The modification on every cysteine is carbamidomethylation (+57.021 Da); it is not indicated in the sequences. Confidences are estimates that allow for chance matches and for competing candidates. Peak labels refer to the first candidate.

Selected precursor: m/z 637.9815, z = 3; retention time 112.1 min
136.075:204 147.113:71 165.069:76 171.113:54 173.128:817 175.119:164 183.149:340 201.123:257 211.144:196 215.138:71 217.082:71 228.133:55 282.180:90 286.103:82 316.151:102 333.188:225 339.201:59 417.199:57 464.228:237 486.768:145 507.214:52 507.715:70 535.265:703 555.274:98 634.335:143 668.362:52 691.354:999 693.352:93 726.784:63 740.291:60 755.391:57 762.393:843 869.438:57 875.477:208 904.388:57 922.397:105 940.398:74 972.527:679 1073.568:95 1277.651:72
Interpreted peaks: 175.119 (y1 +R); 333.188 (y3 +GT); 464.228 (y4 +M); 535.265 (y5 +A); 634.335 (y6 +V); 691.354 (y7 +G); 762.393 (y8 +A); 875.477 (y9 +L); 972.527 (y10 +P); 486.768 (y10++); 1073.568 (y11 +T); 201.123 (b2 +SI); 316.151 (b3 +D); 417.199 (b4 +T); 940.398 (b9); 922.397 (b9-H2O); 173.128 (a2); 171.113 (VA internal); 183.149 (PL-CO internal); 211.144 (PL internal); 217.082 (DT internal); 228.133 (AGV internal); 282.180 (PLA internal); 339.201 (PLAG internal)
Top candidate: SIDTSMGFTPLAGVAMGTR 0.99
Mods: none | Molecular formula: C81H134N22O27S2 | Calculated monoisotopic mass: 1910.9230 Da | Precursor mass error: -0.2 ppm | Intensity explained: 85% | Bonds covered: 13 of 18 | Source protein: Acetate kinase (ackA, A0ABN3ZCA5) | Location: 221-239 | Taxon: Bacillus atrophaeus | Neutral mass: 1910.923 Da | Stretches of unproven order: S1-I2, S5-F8, G17-T18

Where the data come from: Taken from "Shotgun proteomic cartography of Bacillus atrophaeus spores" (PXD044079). Source organism: Bacillus atrophaeus ATCC 9372. Spore proteins briefly migrated on SDS-PAGE, excised as a single band, trypsin digested, and analysed by LC-MS/MS on a Q Exactive HF. Proteolysis was carried out with trypsin. Spectrometer: Q Exactive HF.